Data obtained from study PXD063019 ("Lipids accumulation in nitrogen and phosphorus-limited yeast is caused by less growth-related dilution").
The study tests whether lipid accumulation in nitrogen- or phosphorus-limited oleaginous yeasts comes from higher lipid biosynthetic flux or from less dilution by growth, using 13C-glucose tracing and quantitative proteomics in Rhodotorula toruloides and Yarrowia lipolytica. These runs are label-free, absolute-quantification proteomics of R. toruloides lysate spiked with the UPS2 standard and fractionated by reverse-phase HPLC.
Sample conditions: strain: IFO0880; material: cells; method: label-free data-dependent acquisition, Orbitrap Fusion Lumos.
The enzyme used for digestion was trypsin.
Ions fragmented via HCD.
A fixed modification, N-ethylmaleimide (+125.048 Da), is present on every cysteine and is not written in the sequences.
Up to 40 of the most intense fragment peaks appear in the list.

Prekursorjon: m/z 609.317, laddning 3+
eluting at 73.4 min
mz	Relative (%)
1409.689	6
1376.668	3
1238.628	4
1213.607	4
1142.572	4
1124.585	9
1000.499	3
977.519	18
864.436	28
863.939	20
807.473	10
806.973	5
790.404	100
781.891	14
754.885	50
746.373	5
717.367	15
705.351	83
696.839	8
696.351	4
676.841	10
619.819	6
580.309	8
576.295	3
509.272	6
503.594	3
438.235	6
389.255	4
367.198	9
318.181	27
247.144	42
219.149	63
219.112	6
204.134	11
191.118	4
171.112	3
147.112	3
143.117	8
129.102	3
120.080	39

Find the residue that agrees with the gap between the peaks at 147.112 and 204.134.
Peak-to-peak difference 57.022; matches glycine (G), residue mass 57.021.

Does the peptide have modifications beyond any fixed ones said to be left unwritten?
No modification to report.

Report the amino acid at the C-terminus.
K (lysine).

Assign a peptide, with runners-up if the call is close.
VFAVGNNFLFHAAAYGK
Estimated confidence: confident

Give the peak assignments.
120.080 = Imm-F | 129.102 = y1-H2O | 143.117 = int AV-CO | 147.112 = y1 | 171.112 = int AV | 191.118 = int FA-CO | 204.134 = y2 | 219.112 = int FA | 219.149 = a2 | 247.144 = b2 | 318.181 = b3 | 367.198 = y3 | 438.235 = y4 | 503.594 = y14 3+ | 509.272 = y5 | 576.295 = y16 3+ | 580.309 = y6 | 619.819 = y11 2+ | 676.841 = y12 2+ | 696.839 = y13-NH3 2+ | 705.351 = y13 2+ | 717.367 = y7 | 746.373 = y14-NH3 2+ | 754.885 = y14 2+ | 781.891 = y15-NH3 2+ | 790.404 = y15 2+ | 863.939 = y16 2+ | 864.436 = y8 | 977.519 = y9 | 1124.585 = y10 | 1238.628 = y11 | 1409.689 = y13